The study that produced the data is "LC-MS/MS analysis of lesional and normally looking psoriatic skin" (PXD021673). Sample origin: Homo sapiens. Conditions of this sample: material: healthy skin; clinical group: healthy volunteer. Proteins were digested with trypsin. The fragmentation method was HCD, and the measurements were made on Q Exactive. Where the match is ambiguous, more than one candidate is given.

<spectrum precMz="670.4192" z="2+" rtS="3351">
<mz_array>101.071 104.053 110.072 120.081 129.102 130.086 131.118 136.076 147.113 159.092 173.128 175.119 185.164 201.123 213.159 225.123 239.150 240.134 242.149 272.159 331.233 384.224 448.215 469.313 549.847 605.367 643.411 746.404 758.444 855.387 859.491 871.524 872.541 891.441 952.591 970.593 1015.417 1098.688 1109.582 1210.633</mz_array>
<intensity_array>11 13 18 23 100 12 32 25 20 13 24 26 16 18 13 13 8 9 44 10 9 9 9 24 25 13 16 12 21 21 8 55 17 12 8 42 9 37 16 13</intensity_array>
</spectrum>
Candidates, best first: {"LQKVLDALQAIK": 0.99}
Monoisotopic mass: 1338.8235 Da | Precursor error: +0.3 ppm | Intensity explained: 59% | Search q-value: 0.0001 | Neutral mass: 1338.824 Da | Stretches of unproven order: L1-Q2, A7-Q9, A10-I11
What each peak is: 147.113 is y1+, 331.233 is y3+, 643.411 is y6+, 758.444 is y7+, 871.524 is y8+, 970.593 is y9+, 1098.688 is y10+, 549.847 is y10++, 242.149 is b2+, 469.313 is b4+, 129.102 is y1-H2O+, 130.086 is y1-NH3+, 952.591 is y9-H2O+, 605.367 is y11-NH3++, 225.123 is b2-NH3+, 185.164 is int. VL-CO, 213.159 is int. VL, 384.224 is int. ALQA, 101.071 is Imm-Q